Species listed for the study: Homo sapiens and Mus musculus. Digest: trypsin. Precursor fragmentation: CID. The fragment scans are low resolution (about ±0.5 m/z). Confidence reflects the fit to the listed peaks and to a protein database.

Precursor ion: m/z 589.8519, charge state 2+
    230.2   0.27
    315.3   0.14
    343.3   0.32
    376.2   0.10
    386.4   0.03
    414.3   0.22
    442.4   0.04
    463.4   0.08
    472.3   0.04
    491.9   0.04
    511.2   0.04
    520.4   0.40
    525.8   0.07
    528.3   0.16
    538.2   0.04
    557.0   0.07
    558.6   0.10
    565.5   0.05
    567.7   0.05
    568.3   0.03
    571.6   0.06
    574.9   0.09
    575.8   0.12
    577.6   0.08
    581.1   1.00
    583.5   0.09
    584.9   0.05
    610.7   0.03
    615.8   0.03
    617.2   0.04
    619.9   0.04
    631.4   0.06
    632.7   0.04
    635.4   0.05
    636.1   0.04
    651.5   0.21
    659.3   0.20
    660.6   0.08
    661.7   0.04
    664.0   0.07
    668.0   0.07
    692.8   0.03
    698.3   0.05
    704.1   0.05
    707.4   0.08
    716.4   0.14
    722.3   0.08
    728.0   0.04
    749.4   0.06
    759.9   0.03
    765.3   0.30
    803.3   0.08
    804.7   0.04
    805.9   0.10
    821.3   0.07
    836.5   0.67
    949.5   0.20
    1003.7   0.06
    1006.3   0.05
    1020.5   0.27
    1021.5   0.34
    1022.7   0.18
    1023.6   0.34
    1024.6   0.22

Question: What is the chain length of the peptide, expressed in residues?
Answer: 7 amino acid residues.

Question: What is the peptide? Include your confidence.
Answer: (tmt)-LANMGSK(tmt)
Estimated probability: 0.99

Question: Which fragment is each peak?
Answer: 581.1: p-H2O++ | 836.5: y_6 | 520.4: y_3 | 343.3: b_1 | 765.3: y_5 | 414.3: b_2 | 651.5: y_4 | 659.3: b_4 | 528.3: b_3 | 315.3: a_1 | 716.4: b_5 | 376.2: y_1 | 803.3: b_6 | 463.4: y_2 | 631.4: a_4 | 698.3: b_5-H2O | 511.2: b_3-NH3 | 386.4: a_2

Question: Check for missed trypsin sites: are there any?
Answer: It has none.

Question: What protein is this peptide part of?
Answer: FERM domain-containing protein 4A (FRMD4A, Q9P2Q2, Homo sapiens), residues 352 to 358 (not unique: other genes encoding it, 1).

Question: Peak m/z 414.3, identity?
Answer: The ion b_2 gives the peak at m/z 414.3; it corresponds to the first 2 residues (LA), charge 1+.